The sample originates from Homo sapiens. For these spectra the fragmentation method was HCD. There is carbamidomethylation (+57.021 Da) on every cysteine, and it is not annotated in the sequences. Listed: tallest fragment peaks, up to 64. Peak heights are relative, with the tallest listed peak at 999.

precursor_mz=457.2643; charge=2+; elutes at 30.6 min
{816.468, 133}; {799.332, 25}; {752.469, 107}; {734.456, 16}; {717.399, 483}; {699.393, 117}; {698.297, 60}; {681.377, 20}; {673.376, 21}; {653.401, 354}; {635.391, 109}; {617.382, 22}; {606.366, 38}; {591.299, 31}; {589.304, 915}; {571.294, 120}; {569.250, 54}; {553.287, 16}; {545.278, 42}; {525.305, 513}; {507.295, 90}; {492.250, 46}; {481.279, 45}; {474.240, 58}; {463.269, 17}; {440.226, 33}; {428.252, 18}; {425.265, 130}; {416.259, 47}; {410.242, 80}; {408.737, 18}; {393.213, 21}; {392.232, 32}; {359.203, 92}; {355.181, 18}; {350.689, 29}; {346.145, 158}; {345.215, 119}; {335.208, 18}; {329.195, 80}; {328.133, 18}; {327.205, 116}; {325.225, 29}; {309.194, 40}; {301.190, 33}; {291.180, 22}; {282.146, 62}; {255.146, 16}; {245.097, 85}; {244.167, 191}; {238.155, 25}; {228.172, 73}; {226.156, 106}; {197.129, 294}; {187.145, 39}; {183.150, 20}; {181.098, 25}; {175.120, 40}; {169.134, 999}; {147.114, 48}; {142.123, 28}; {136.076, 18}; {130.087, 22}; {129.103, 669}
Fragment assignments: y1 at 147.114, y2 at 244.167, y3 at 345.215, y4 at 492.250, y5 at 589.304, y6 at 717.399, y6(2+) at 359.203, y7 at 816.468, y7(2+) at 408.737, b2 at 197.129, b3 at 325.225, y1-18 at 129.103, y1-17 at 130.087, y2-18 at 226.156, y3-18 at 327.205, y4-64 at 428.252, y4-18 at 474.240, y5-64 at 525.305, y5-18 at 571.294, y6-64 at 653.401, y6-18 at 699.393, y6-17(2+) at 350.689, y7-64 at 752.469, b6-64 at 606.366, a2 at 169.134, parent-64(2+) at 425.265, VK internal at 228.172, PM[+15.9949] internal at 245.097, PM[+15.9949]T-18 internal at 328.133, PM[+15.9949]T internal at 346.145
Match: PVKPM[+15.9949]TPK (secure, 99%)
Chemical formula: C41H72N10O11S | Monoisotopic mass: 912.5103 Da | Mass error: +4.1 ppm | Matched intensity: 83%